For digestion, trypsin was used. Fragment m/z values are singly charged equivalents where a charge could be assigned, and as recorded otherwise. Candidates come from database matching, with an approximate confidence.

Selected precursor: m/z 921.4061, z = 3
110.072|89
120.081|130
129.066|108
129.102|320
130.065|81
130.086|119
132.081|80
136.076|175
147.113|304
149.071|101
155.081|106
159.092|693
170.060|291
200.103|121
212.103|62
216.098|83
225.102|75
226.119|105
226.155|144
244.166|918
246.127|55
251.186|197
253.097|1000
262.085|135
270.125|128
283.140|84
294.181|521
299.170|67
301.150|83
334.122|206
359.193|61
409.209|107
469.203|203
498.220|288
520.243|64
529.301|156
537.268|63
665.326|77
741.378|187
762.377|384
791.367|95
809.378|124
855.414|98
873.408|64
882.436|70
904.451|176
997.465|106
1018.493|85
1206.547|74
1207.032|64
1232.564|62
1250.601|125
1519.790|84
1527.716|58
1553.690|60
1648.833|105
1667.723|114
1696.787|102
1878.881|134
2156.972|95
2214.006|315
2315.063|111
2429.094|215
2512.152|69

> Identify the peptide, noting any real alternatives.
WM[+15.9949]NTGYDDDELRPYVEPQQDFK
Posterior probability: 99%

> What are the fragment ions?
159.092 = W immonium; 294.181 = y2; 762.377 = y6; 129.102 = y1-H2O; 2214.006 = y18; 147.113 = y1; 2429.094 = y20; 334.122 = b2; 469.203 = internal PQQD; 136.076 = Y immonium; 262.085 = internal M[+15.9949]N; 1878.881 = y15; 120.081 = F immonium; 270.125 = b2-CH4SO; 1250.601 = y10; 130.086 = y1-NH3; 2315.063 = y19; 409.209 = y3; 997.465 = y16++; 226.119 = internal PQ; 1648.833 = y13; 2156.972 = y17; 1519.790 = y12; 216.098 = internal NT; 665.326 = y5; 1206.547 = y20-NH3++; 882.436 = y14++; 520.243 = y4-NH3; 873.408 = y7-H2O; 537.268 = y4

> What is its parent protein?
MAP/microtubule affinity-regulating kinase 3 (LOC118276662, A0A9R0EZ57, Spodoptera frugiperda), residues 554 to 575 (shared; other genes: 1).

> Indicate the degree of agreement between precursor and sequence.
Calculation gives m/z 921.4061, hence an error of -0.1 ppm.

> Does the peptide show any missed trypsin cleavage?
The peptide contains none.